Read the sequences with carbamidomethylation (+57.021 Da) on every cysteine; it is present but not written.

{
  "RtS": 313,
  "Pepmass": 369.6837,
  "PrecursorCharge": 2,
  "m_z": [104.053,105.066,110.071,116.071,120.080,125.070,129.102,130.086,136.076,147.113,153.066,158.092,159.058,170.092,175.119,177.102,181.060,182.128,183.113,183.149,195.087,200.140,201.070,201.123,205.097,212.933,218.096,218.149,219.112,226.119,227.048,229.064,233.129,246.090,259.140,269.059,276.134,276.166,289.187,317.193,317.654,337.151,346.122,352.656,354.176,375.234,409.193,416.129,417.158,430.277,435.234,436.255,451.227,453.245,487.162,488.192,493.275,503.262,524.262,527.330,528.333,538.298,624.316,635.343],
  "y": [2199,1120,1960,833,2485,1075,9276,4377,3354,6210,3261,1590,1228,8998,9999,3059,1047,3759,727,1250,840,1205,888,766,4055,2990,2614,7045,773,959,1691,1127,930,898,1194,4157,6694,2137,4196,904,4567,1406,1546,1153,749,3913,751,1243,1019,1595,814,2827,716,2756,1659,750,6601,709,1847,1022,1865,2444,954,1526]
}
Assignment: NMGFAAK
Certainty: secure
Modified residues: none; Formula: C32H51N9O9S; Theoretical neutral mass: 737.3530 Da; Explained intensity: 38%; Bond coverage: 6 of 6; Observed mass: 737.353 Da; Stretches of unproven order: none
Explained peaks:
- 104.053: imm. M
- 120.080: imm. F
- 129.102: y1-18
- 130.086: y1-17
- 147.113: y1
- 200.140: y2-18
- 201.123: y2-17
- 218.096: a2
- 218.149: y2
- 229.064: b2-17
- 246.090: b2
- 276.134: internal GFA
- 289.187: y3
- 436.255: y4
- 493.275: y5
- 624.316: y6

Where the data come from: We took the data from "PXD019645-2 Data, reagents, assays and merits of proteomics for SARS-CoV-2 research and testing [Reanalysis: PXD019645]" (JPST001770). Digested with trypsin. Instrument of acquisition: Orbitrap Fusion Lumos.